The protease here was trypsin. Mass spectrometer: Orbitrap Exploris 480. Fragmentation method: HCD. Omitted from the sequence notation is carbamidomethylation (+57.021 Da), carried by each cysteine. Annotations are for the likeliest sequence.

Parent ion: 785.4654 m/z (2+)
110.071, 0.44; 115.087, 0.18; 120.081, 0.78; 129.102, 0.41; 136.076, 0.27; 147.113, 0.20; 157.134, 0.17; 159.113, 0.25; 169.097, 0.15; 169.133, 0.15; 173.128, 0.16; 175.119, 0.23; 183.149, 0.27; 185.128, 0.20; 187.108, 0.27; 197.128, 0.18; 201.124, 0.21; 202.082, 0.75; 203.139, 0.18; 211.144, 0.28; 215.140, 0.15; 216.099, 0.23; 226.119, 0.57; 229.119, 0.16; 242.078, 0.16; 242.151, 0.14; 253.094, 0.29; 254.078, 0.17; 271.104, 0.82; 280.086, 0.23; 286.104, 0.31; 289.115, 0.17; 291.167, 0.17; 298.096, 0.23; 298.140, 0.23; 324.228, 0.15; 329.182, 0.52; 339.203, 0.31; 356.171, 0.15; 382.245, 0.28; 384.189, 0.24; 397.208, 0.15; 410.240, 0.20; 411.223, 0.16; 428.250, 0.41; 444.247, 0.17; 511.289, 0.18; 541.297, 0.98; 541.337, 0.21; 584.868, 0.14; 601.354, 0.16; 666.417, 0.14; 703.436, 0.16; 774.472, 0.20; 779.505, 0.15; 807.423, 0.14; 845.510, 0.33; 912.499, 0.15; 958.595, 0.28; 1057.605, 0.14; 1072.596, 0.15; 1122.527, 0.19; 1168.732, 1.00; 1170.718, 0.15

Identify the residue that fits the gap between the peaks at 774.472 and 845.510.
Observed 71.038, residue mass 71.037, matched to alanine (A).

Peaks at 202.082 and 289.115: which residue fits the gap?
They sit 87.033 apart, and that matches serine (S) (residue mass 87.032).

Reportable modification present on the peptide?
None.

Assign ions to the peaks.
147.113  y1
291.167  y3
703.436  y7
774.472  y8
845.510  y9
958.595  y10
1168.732  y12
584.868  y12^2
202.082  b2
289.115  b3
129.102  y1-H2O
187.108  y2-NH3
271.104  b3-H2O
384.189  b4-H2O
324.228  internal-LPL

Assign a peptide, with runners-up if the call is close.
NSSLPLLAASLLVSGK (99%)
Further peaks fit a co-eluting peptide: APEIPADIITFDLEDAVPPAEK (3+, m/z 784.41): b2 169.097, b3 298.140, b4 411.223, y4 444.247, y5 541.297, b8 807.423